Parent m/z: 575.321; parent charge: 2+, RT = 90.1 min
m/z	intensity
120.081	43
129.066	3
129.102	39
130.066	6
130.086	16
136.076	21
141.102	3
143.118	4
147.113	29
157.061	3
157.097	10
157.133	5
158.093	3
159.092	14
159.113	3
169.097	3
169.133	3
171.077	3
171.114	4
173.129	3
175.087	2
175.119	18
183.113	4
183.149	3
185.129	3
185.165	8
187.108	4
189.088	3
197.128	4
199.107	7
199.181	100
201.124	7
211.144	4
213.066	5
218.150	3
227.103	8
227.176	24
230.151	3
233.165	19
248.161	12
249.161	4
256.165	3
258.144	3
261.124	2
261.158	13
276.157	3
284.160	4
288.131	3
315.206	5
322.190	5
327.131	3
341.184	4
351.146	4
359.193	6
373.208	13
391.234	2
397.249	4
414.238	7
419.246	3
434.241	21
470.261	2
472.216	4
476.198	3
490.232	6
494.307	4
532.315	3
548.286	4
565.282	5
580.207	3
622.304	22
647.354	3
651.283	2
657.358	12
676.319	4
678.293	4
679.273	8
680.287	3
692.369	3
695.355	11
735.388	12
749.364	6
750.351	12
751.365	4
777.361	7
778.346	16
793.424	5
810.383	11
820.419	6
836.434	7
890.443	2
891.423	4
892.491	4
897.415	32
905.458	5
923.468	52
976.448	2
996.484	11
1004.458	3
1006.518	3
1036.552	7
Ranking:
1) IISTLGMWTK - 99%
Matched intensity: 43%
Bond coverage: 9 of 9
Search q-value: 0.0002
Organism: Bombyx mori
Measured neutral mass: 1148.627 Da
Residues the ladder does not order: none
Labelled peaks: y1-H2O (129.102), y1-NH3 (130.086), y1 (147.113), imm W (159.092), a2 (199.181), b2 (227.176), y2-H2O (230.151), y2 (248.161), y6-H2O²⁺ (359.193), b4-H2O (397.249), y3 (434.241), internal GMWT (476.198), y4 (565.282), y5 (622.304), y6 (735.388), y7 (836.434), y8-H2O (905.458), y8 (923.468), y9 (1036.552)

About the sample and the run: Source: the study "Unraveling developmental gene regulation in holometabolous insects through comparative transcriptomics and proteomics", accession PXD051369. The specimen is from Bombyx mori. The sample: material: whole animal; time: egg, freshly laid (white); stage: egg. Protein digestion was performed with trypsin. Mass spectrometer: Orbitrap Exploris 480. Fragmentation method: HCD.